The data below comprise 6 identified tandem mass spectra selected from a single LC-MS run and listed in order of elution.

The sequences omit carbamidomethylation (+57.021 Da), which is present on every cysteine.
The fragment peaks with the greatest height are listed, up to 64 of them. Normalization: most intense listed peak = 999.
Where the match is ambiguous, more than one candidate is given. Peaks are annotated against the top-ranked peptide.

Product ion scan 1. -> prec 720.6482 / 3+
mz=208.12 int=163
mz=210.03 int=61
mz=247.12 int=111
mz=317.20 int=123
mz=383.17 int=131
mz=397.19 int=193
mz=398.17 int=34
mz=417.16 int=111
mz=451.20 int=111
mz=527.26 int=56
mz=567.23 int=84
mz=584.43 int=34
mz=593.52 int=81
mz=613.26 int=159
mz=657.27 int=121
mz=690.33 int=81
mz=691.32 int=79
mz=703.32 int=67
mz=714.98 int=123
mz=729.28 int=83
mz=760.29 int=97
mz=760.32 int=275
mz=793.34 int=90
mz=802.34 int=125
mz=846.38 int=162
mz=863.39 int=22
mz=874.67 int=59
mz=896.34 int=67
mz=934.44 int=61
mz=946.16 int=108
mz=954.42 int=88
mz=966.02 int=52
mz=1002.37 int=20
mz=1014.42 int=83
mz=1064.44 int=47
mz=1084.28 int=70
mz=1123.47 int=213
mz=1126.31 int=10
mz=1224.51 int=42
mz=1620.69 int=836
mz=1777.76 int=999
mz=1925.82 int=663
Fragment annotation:
m/z 397.19: int TSAH
m/z 451.20: b4-H2O
m/z 690.33: y7
m/z 714.98: prec-NH3^3+
m/z 760.32: y15^2+
m/z 802.34: y16-NH3^2+
m/z 846.38: y17^2+
m/z 954.42: y19-H2O^2+
m/z 1123.47: y11
m/z 1224.51: y12
m/z 1620.69: y16
m/z 1925.82: y19
Best candidate: AYFSATSAHTCTGDGNAMAAR
Est. probability: 0.90
Formula: C88H134N28O32S2; Theoretical neutral mass: 2158.9160 Da; Mass error: +3.1 ppm; Protein: Succinate dehydrogenase [ubiquinone] flavoprotein subunit, mitochondrial (CHLRE_14g619133v5, A8HP06)

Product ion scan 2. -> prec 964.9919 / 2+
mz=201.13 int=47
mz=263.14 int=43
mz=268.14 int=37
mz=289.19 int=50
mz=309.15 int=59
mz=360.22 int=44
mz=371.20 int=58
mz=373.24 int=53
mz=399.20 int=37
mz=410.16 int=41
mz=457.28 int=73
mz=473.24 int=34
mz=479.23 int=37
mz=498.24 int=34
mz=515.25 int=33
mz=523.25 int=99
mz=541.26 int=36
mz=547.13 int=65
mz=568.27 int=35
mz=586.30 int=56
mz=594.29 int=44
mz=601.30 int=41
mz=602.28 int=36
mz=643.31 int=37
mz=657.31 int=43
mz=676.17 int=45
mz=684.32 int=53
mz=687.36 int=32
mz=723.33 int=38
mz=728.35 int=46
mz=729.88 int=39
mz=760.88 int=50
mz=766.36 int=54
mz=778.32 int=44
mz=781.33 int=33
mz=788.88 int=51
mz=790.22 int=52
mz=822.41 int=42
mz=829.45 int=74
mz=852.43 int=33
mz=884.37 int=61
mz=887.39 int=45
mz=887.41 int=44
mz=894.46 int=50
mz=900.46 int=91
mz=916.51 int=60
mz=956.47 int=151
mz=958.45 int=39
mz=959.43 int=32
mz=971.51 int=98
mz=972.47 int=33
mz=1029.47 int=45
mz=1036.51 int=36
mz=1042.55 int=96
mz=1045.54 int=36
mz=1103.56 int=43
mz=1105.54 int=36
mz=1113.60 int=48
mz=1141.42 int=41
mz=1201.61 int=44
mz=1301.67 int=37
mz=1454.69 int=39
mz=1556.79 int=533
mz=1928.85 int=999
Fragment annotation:
m/z 289.19: y3
m/z 360.22: y4
m/z 457.28: y5
m/z 515.25: int PASTSA
m/z 523.25: b6-H2O
m/z 541.26: b6
m/z 687.36: y7
m/z 822.41: y19^2+
m/z 829.45: y9
m/z 887.41: b10
m/z 900.46: y10
m/z 956.47: prec-NH3^2+
m/z 958.45: b11
m/z 971.51: y11
m/z 1029.47: b12
m/z 1042.55: y12
m/z 1113.60: y13
m/z 1301.67: y15
m/z 1454.69: b17-H2O
m/z 1556.79: y18
Best candidate: DLGSPASTSAAAAAATEPAAAK
Est. probability: 0.99
Formula: C80H133N23O32; Theoretical neutral mass: 1927.9487 Da; Mass error: +10.6 ppm; Protein: Tim44-like domain-containing protein (CHLRE_12g511100v5, A0A2K3D2K2)

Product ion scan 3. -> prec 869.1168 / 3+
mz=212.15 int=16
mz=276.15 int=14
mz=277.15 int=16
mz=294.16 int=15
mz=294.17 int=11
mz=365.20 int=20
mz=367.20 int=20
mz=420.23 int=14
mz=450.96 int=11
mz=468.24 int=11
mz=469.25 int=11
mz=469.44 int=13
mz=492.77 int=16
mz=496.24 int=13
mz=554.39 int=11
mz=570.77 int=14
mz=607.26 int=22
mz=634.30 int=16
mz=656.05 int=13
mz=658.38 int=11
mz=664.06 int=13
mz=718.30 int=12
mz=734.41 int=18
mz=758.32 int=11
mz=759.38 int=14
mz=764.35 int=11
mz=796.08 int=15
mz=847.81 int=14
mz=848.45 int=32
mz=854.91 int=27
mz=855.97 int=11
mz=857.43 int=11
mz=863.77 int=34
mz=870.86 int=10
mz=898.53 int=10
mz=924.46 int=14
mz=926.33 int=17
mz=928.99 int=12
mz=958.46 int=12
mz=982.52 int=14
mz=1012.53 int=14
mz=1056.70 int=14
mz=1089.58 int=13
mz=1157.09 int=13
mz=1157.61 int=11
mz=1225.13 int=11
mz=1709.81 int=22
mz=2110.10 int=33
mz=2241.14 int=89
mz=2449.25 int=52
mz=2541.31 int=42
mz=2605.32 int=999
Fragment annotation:
m/z 276.15: b3-H2O
m/z 294.16: b3
m/z 365.20: b4
m/z 570.77: b12^2+
m/z 658.38: y7
m/z 764.35: b9-CH4SO
m/z 854.91: b17^2+
m/z 1012.53: y11
m/z 1225.13: y25^2+
m/z 2110.10: y22
m/z 2241.14: y23
m/z 2449.25: y25
m/z 2605.32: prec
Best candidate: GVHAMGGM(+15.99)AAQIPIKDDPAANAAALAK
Est. probability: 0.85
Also possible: GVHAM(+15.99)GGMAAQIPIKDDPAANAAALAK, probability 0.05
Formula: C111H185N33O35S2; Theoretical neutral mass: 2604.3152 Da; Mass error: +5.1 ppm; Protein: Malate synthase (MS1, Q6X898)

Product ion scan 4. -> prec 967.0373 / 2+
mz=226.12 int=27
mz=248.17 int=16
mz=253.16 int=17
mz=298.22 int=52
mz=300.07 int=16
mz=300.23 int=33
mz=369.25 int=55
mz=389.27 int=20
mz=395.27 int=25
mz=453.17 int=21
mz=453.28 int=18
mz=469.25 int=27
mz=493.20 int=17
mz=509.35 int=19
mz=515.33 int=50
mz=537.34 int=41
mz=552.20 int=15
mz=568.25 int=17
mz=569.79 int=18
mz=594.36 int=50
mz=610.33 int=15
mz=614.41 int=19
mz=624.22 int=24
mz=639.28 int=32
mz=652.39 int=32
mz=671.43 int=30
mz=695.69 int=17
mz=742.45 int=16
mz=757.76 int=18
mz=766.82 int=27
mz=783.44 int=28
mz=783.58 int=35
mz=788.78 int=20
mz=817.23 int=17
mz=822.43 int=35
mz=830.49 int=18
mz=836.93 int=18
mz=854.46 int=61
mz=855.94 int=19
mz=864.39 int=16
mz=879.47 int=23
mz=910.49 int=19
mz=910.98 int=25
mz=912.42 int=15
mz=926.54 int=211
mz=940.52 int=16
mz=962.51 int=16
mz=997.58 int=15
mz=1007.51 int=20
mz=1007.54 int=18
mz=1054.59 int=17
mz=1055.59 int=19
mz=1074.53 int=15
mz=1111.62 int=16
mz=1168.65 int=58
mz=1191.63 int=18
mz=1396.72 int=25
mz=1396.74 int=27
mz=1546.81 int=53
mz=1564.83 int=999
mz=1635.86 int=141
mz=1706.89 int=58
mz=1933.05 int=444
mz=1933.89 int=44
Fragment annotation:
m/z 298.22: b3
m/z 369.25: b4
m/z 509.35: a6
m/z 515.33: y5
m/z 537.34: b6
m/z 594.36: b7
m/z 614.41: y6
m/z 671.43: y7
m/z 742.45: y8
m/z 822.43: b11
m/z 879.47: b12
m/z 910.49: y23^2+
m/z 926.54: y10
m/z 997.58: y11
m/z 1007.54: b14
m/z 1054.59: y12
m/z 1055.59: y12 isotope
m/z 1111.62: y13
m/z 1168.65: y14
m/z 1191.63: b16
m/z 1396.72: y18
m/z 1546.81: b21
m/z 1564.83: y20
m/z 1635.86: y21
m/z 1706.89: y22
Best candidate: LLAAPAGGGGGGGAPSAGVAGVLR
Est. probability: 0.99
Formula: C83H141N27O26; Theoretical neutral mass: 1932.0541 Da; Mass error: +3.1 ppm; Protein: Acyl-coenzyme A oxidase (CHLRE_11g467350v5, A0A2K3D821)

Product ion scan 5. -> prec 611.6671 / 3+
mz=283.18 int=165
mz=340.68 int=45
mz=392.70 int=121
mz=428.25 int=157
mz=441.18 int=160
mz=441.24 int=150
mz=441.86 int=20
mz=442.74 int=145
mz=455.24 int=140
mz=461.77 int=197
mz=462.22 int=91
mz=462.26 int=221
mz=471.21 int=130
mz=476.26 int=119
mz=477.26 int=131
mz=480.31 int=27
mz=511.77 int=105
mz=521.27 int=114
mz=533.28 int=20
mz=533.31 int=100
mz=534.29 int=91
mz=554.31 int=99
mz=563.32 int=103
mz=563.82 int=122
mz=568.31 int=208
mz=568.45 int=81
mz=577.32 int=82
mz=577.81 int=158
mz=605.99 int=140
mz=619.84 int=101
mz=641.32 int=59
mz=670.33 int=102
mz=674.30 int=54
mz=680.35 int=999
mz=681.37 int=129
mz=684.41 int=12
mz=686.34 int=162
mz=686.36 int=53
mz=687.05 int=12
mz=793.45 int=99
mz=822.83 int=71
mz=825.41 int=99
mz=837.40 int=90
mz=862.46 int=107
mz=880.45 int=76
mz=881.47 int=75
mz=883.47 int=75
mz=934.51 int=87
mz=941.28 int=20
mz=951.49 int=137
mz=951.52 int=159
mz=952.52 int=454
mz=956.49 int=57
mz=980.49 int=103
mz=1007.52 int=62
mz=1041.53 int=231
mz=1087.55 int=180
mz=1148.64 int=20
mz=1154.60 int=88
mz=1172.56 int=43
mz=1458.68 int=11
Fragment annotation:
m/z 283.18: b3
m/z 340.68: y5^2+
m/z 462.26: y3
m/z 476.26: y8^2+
m/z 477.26: b10^2+
m/z 511.77: b11-H2O^2+
m/z 533.28: y4
m/z 568.31: b12-H2O^2+
m/z 577.32: b12^2+
m/z 605.99: prec-NH3^3+
m/z 680.35: y5
m/z 686.36: b7
m/z 793.45: y6
m/z 862.46: y7-H2O
m/z 880.45: y7
m/z 951.49: y8
Best candidate: GKPTSTNPVASIFAWTR
Est. probability: 0.90
Formula: C83H129N23O24; Theoretical neutral mass: 1831.9581 Da; Mass error: +11.7 ppm; Protein: Isocitrate dehydrogenase [NADP] (CHLRE_04g214500v5, A0A2K3DTT8)

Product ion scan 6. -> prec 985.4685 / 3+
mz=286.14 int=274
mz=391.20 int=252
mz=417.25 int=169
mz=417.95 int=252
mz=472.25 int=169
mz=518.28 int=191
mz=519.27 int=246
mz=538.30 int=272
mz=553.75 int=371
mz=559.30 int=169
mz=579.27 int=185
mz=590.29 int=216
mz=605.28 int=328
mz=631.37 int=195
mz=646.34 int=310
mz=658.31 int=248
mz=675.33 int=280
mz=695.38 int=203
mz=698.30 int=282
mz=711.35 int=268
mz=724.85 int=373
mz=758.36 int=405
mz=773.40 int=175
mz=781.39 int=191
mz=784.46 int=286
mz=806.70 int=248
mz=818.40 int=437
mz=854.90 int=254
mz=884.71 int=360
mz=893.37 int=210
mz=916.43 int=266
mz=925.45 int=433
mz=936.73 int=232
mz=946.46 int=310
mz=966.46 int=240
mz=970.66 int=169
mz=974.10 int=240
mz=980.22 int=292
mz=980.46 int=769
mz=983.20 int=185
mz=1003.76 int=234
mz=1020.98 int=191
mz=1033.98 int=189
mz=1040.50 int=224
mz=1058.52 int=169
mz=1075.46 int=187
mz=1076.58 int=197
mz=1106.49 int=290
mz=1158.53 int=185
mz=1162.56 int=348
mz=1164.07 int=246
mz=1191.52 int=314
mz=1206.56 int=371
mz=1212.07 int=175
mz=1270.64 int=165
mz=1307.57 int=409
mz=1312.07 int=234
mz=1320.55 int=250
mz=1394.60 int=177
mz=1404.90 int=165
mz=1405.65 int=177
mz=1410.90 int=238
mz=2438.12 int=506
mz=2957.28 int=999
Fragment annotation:
m/z 286.14: b3
m/z 518.28: y4
m/z 675.33: b13^2+
m/z 724.85: b14^2+
m/z 781.39: b15^2+
m/z 893.37: b8
m/z 916.43: b18-H2O^2+
m/z 925.45: b18^2+
m/z 1033.98: b20^2+
m/z 1162.56: y21^2+
Best candidate: DGIMDVFDKIGGTVLSNSCGPCIGQWK
Est. probability: 0.90
Formula: C127H200N34O41S3; Theoretical neutral mass: 2953.3772 Da; Mass error: +2.2 ppm; Protein: Aconitate hydratase, mitochondrial (CHLRE_01g042750v5, A0A2K3E7I5)

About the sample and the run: Origin (species): Chlamydomonas reinhardtii. Sample conditions: material: purified mitochondria; extract: immunoprecipitation eluate. The digesting enzyme was trypsin. Instrument: Q Exactive.